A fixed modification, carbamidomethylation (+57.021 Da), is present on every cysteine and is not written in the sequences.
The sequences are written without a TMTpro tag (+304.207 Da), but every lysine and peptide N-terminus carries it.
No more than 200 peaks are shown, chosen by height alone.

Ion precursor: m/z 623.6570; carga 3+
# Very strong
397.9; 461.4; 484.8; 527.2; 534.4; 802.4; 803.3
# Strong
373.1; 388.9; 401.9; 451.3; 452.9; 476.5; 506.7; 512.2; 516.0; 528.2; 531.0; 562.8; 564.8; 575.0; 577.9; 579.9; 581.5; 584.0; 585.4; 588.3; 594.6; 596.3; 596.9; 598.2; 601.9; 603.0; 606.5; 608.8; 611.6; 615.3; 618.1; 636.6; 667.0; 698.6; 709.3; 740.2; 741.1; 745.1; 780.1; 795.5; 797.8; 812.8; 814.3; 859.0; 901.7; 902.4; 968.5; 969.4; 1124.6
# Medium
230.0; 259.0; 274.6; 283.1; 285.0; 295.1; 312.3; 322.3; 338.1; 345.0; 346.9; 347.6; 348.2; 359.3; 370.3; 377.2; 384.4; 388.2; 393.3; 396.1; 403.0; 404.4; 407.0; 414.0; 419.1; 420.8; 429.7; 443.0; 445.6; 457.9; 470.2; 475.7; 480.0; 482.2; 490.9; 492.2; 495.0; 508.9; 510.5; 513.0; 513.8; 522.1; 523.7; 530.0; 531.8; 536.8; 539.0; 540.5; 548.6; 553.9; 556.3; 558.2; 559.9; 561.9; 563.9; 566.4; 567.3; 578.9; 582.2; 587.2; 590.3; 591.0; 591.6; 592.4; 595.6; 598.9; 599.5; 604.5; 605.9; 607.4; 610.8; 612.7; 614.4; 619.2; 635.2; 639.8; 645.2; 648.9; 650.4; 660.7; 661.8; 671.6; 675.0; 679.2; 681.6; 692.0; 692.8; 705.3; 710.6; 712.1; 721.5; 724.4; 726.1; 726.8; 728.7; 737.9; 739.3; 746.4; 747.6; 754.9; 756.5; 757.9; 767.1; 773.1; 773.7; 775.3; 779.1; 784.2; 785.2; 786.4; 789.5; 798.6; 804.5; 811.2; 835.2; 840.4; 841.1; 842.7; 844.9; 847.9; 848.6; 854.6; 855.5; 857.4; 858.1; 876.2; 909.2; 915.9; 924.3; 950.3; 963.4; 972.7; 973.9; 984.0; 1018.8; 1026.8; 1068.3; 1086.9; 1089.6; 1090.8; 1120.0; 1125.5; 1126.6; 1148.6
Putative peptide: unassigned
Observed mass: 1867.949 Da

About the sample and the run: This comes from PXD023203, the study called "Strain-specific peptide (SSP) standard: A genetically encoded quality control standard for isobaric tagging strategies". Sample species: Mus musculus. Proteolysis was carried out with trypsin. Spectra from Orbitrap Eclipse, fragmentation method CID. Fragment tolerance: 0.5 m/z.